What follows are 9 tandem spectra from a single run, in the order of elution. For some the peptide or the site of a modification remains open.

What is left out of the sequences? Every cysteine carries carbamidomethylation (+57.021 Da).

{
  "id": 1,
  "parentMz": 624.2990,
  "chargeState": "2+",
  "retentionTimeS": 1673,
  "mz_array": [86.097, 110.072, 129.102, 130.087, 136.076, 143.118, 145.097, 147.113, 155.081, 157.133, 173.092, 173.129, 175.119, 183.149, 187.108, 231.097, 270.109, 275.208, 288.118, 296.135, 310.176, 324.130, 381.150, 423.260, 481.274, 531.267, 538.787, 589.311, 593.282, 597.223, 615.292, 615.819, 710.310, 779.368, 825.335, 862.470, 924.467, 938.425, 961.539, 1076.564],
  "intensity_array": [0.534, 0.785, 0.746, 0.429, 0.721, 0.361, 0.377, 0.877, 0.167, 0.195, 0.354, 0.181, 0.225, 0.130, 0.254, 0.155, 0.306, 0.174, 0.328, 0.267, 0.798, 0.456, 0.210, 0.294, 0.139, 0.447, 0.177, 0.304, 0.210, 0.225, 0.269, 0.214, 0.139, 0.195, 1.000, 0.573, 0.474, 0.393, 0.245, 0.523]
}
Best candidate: GT[+27.9949]HGSELDIYK
ID confidence: 45%
Alternative assignments: [+27.9949]-GTHGSELDIYK (prob. 40%)
Measured neutral mass: 1246.583 Da
Assignments for the first candidate: [(147.113, "y1"), (310.176, "y2"), (423.260, "y3"), (924.467, "y8"), (531.267, "y9(2+)"), (324.130, "b3"), (381.150, "b4"), (597.223, "b6"), (710.310, "b7"), (825.335, "b8"), (938.425, "b9"), (129.102, "y1-H2O"), (130.087, "y1-NH3"), (296.135, "a3"), (615.292, "precursor-H2O(2+)"), (86.097, "immonium L/I"), (110.072, "immonium H"), (136.076, "immonium Y")]

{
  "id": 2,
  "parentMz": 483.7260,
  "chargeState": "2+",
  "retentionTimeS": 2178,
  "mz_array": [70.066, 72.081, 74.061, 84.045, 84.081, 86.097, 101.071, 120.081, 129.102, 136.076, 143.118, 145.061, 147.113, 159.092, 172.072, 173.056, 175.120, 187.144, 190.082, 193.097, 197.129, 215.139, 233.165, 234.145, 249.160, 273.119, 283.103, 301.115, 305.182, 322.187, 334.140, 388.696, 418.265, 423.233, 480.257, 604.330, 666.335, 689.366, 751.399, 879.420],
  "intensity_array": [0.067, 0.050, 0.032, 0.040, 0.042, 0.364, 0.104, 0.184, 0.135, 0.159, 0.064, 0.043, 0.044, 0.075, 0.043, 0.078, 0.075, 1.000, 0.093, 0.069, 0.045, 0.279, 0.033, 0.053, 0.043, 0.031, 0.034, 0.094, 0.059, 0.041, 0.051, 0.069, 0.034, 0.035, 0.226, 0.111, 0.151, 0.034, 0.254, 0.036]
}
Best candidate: N[+0.9840]GQWGTFR
ID confidence: 95%
Modifications: deamidation on N1 | Backbone bonds with an ion: 6 of 7 | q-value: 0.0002 | Source protein: Uncharacterized protein (PSYICH_LOCUS4384, A0A9P0CR35) | Measured neutral mass: 965.437 Da | Residues whose order the peaks leave open: N1-G2
Assignments: [(175.120, "y1"), (322.187, "y2"), (423.233, "y3"), (480.257, "y4"), (666.335, "y5"), (173.056, "b2"), (301.115, "b3"), (388.696, "y6-H2O(2+)"), (283.103, "b3-H2O"), (145.061, "a2"), (273.119, "a3"), (74.061, "immonium T"), (84.045, "immonium Q-NH3"), (101.071, "immonium Q"), (120.081, "immonium F"), (159.092, "immonium W")]

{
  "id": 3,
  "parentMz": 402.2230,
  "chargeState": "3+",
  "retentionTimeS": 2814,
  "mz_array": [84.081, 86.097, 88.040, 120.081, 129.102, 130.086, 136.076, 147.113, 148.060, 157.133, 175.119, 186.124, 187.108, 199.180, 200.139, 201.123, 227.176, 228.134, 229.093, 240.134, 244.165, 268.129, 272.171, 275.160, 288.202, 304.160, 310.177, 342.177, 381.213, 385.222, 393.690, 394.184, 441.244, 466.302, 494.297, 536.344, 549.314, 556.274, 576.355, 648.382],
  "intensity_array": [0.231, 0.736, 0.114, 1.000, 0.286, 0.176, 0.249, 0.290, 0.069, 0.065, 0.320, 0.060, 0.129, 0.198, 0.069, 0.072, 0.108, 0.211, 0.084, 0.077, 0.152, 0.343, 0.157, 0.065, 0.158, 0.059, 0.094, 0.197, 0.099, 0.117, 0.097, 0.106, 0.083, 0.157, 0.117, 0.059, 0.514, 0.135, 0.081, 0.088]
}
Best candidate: INNVDVFNLR selected as M+1
ID confidence: 99%
Modifications: none | Backbone bonds with an ion: 7 of 9 | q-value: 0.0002 | Source protein: PDZ and LIM domain protein Zasp (PSYICH_LOCUS8488, A0A9P0CZ39) | Measured neutral mass: 1203.647 Da (M+1 peak) | Residues whose order the peaks leave open: I1-N2, F7-N8
Assignments: [(175.119, "y1"), (288.202, "y2"), (549.314, "y4"), (275.160, "y4(2+)"), (648.382, "y5"), (228.134, "b2"), (342.177, "b3"), (441.244, "b4"), (556.274, "b5"), (385.222, "y3-NH3"), (200.139, "a2"), (229.093, "int. NN"), (86.097, "immonium L/I"), (88.040, "immonium D"), (120.081, "immonium F")]

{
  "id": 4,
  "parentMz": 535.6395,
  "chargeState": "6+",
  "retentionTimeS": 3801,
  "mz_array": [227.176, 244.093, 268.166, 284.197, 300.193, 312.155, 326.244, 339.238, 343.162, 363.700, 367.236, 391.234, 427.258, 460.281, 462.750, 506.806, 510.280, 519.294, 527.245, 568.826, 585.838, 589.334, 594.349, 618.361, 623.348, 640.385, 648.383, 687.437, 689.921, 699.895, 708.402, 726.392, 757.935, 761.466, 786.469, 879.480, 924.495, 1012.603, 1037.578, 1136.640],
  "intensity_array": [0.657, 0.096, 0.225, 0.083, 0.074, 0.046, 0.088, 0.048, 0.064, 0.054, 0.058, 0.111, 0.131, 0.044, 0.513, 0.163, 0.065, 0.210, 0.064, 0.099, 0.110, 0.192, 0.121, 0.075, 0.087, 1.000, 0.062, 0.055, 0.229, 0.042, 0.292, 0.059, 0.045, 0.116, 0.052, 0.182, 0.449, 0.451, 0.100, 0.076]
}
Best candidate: GLILHNIKPSNIDVGADLTVVLPTHPTPFK selected as M+2
ID confidence: 90%
Modifications: none | Backbone bonds with an ion: 14 of 29 | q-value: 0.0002 | Source protein: Apolipophorin (PSYICH_LOCUS3168, A0A9P0CET2) | Measured neutral mass: 3207.793 Da (M+2 peak) | Residues whose order the peaks leave open: G1-I3, L4-N6, K8-N11, I12-D13, G15-D17, L18-T19, P23-T24, P26-T27, P28-K30
Assignments: [(391.234, "y3"), (589.334, "y5"), (726.392, "y6"), (363.700, "y6(2+)"), (924.495, "y8"), (462.750, "y8(2+)"), (1037.578, "y9"), (519.294, "y9(2+)"), (1136.640, "y10"), (568.826, "y10(2+)"), (618.361, "y11(2+)"), (284.197, "b3"), (648.383, "b6"), (761.466, "b7"), (594.349, "b11(2+)"), (708.402, "b13(2+)"), (757.935, "b14(2+)"), (879.480, "b17(2+)"), (585.838, "b11-NH3(2+)"), (699.895, "b13-NH3(2+)"), (227.176, "int. LI"), (244.093, "int. GAD"), (300.193, "int. TVV"), (339.238, "int. IKP"), (343.162, "int. NID"), (527.245, "int. PSNID")]

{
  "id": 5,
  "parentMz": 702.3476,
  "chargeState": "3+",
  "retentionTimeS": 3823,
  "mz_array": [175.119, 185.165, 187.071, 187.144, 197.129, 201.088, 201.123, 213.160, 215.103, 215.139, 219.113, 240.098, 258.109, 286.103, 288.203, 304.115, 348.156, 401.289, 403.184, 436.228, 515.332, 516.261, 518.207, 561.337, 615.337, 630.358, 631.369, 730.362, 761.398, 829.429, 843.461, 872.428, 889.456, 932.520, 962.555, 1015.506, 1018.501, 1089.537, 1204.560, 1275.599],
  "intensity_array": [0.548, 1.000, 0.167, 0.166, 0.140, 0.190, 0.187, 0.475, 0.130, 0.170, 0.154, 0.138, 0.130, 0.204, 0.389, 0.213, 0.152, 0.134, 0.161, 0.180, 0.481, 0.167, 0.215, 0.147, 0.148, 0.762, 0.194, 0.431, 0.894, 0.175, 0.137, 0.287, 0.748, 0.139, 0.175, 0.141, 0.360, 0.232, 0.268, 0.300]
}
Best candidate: VISSEVDVADAEQMDNILR selected as M+1
ID confidence: 99%
Modifications: none | Backbone bonds with an ion: 14 of 18 | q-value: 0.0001 | Source protein: Uncharacterized protein (PSYICH_LOCUS5550, A0A9P0GCF3) | Measured neutral mass: 2104.021 Da (M+1 peak) | Residues whose order the peaks leave open: V1-I2, S3-V6
Assignments: [(175.119, "y1"), (288.203, "y2"), (401.289, "y3"), (515.332, "y4"), (630.358, "y5"), (761.398, "y6"), (889.456, "y7"), (1018.501, "y8"), (1089.537, "y9"), (1204.560, "y10"), (1275.599, "y11"), (213.160, "b2"), (615.337, "b6"), (730.362, "b7"), (829.429, "b8"), (872.428, "y7-NH3"), (436.228, "y7-H2O(2+)"), (185.165, "a2"), (187.071, "int. AD"), (201.088, "int. AE"), (201.123, "int. IS"), (215.103, "int. VD"), (240.098, "int. EQ-H2O"), (258.109, "int. EQ"), (286.103, "int. SSE-H2O"), (304.115, "int. SSE"), (403.184, "int. SSEV")]

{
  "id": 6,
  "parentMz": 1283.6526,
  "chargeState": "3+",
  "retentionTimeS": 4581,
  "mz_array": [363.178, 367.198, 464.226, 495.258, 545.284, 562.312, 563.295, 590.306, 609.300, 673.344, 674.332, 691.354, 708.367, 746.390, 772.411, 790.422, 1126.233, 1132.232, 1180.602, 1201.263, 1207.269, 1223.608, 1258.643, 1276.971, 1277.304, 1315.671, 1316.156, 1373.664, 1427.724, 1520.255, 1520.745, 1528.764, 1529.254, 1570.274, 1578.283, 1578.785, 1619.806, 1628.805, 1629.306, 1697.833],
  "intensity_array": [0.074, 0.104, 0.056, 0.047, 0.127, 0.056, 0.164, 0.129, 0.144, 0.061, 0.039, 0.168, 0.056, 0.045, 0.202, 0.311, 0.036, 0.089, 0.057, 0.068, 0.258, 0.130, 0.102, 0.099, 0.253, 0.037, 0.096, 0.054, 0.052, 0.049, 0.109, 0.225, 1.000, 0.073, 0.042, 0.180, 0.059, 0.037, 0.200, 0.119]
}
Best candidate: LNPQHTVPTIDDN[+0.9840]GFVLWESRPIMTYLVNQYGK selected as M+2
ID confidence: 90%
Modifications: deamidation on N13 | Backbone bonds with an ion: 12 of 32 | Source protein: GST N-terminal domain-containing protein (PSYICH_LOCUS7967, A0A9P0CZ38) | Measured neutral mass: 3847.936 Da (M+2 peak) | Residues whose order the peaks leave open: L1-N2, P3-Q4, P8-I10, N13-I23, M24-L27, Y31-K33
Assignments: [(367.198, "y3"), (495.258, "y4"), (609.300, "y5"), (708.367, "y6"), (1258.643, "y21(2+)"), (1373.664, "y23(2+)"), (1529.254, "y26(2+)"), (1578.785, "y27(2+)"), (1629.306, "y28(2+)"), (1697.833, "y29(2+)"), (1207.269, "y31(3+)"), (590.306, "b5"), (691.354, "b6"), (790.422, "b7"), (1316.156, "b23(2+)"), (1570.274, "b27(2+)"), (1619.806, "b28(2+)"), (1520.255, "y26-H2O(2+)"), (1520.745, "y26-NH3(2+)"), (673.344, "b6-H2O"), (674.332, "b6-NH3"), (772.411, "b7-H2O"), (562.312, "a5"), (1276.971, "precursor-H2O(3+)"), (1277.304, "precursor-NH3(3+)"), (363.178, "int. PQH"), (464.226, "int. PQHT"), (563.295, "int. PQHTV")]

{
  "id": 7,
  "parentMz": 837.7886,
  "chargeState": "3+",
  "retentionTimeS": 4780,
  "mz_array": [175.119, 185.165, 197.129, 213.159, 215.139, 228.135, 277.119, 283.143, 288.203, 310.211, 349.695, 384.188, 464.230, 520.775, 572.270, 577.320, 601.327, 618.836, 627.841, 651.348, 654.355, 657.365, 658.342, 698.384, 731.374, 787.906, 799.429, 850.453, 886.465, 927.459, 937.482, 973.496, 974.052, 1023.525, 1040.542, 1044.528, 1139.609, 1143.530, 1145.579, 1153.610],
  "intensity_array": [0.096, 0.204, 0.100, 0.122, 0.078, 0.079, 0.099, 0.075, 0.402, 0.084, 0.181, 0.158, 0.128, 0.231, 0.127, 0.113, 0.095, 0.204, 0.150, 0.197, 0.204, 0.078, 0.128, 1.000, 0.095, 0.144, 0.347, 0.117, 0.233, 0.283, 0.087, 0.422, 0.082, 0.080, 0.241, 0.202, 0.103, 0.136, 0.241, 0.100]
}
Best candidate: LVPANTPAVFEIITASSTPPTDLR selected as M+1
ID confidence: 99%
Modifications: none | Backbone bonds with an ion: 12 of 23 | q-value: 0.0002 | Source protein: Filamin (PSYICH_LOCUS5503, A0A9P0CTB2) | Measured neutral mass: 2510.344 Da (M+1 peak) | Residues whose order the peaks leave open: L1-V2, A4-E11, P20-D22
Assignments: [(175.119, "y1"), (288.203, "y2"), (601.327, "y5"), (698.384, "y6"), (349.695, "y6(2+)"), (799.429, "y7"), (886.465, "y8"), (973.496, "y9"), (1044.528, "y10"), (1145.579, "y11"), (213.159, "b2"), (310.211, "b3"), (1139.609, "b11"), (185.165, "a2"), (197.129, "int. VP"), (215.139, "int. IT"), (277.119, "int. FE"), (283.143, "int. PAN"), (384.188, "int. PANT"), (657.365, "int. PAVFEI")]

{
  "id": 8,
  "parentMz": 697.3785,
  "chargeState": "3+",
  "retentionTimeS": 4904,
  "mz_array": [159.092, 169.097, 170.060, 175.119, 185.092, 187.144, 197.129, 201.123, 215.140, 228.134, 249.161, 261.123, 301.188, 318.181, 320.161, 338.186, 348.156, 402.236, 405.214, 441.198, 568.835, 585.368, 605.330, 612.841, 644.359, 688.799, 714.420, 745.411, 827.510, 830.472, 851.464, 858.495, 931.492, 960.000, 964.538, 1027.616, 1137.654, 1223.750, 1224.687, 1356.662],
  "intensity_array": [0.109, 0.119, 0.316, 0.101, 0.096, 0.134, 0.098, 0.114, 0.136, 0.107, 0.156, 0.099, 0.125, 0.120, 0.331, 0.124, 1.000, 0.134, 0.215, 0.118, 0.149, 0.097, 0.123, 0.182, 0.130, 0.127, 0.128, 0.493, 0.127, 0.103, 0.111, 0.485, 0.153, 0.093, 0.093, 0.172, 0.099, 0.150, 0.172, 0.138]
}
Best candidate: LYQLSPDLDSVITEITGPK selected as M+1
ID confidence: 90%
Modifications: none | Backbone bonds with an ion: 7 of 18 | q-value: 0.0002 | Source protein: Sema domain-containing protein (PSYICH_LOCUS4639, A0A9P0G8B1) | Measured neutral mass: 2089.114 Da (M+1 peak) | Residues whose order the peaks leave open: L1-Q3, L4-S5, P6-V11, E14-I15, G17-K19
Assignments: [(301.188, "y3"), (402.236, "y4"), (644.359, "y6"), (745.411, "y7"), (858.495, "y8"), (405.214, "b3"), (605.330, "b5"), (249.161, "a2"), (441.198, "int. PDLD")]

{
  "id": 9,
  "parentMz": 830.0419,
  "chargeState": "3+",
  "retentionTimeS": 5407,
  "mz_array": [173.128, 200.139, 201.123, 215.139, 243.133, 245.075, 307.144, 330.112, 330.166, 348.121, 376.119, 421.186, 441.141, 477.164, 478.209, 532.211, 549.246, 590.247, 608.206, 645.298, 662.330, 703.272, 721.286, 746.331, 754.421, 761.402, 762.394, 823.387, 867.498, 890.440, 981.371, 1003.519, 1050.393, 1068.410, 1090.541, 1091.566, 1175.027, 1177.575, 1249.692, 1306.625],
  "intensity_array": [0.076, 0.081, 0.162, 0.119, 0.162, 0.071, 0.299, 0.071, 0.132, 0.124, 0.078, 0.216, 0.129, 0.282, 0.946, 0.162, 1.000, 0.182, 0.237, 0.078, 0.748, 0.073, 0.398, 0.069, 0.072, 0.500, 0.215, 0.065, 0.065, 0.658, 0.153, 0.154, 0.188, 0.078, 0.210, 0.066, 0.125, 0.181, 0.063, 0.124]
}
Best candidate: MTDEMIMESIESSLEVIAGNCK selected as M+1
ID confidence: 99%
Modifications: only the fixed ones | Backbone bonds with an ion: 17 of 21 | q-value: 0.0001 | Source protein: PDZ domain-containing protein (PSYICH_LOCUS8393, A0A9P0D251) | Measured neutral mass: 2487.104 Da (M+1 peak) | Residues whose order the peaks leave open: M1-D3, M7-E8, C21-K22
Assignments: [(307.144, "y2"), (421.186, "y3"), (478.209, "y4"), (549.246, "y5"), (662.330, "y6"), (761.402, "y7"), (890.440, "y8"), (1003.519, "y9"), (1090.541, "y10"), (1177.575, "y11"), (1306.625, "y12"), (348.121, "b3"), (477.164, "b4"), (608.206, "b5"), (721.286, "b6"), (981.371, "b8"), (1068.410, "b9"), (532.211, "y5-NH3"), (645.298, "y6-NH3"), (330.112, "b3-H2O"), (703.272, "b6-H2O"), (1050.393, "b9-H2O"), (173.128, "int. SI-CO"), (201.123, "int. SI"), (215.139, "int. IE-CO"), (243.133, "int. IE"), (245.075, "int. DE"), (330.166, "int. ESI"), (376.119, "int. DEM")]

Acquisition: Sample origin: Psylliodes chrysocephalus. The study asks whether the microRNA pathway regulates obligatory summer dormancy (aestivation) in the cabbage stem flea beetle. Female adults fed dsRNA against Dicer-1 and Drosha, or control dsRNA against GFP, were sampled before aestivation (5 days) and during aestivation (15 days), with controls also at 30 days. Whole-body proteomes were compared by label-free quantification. Digestion of the proteins employed trypsin. The fragmentation method was HCD, and the measurements were made on Q Exactive.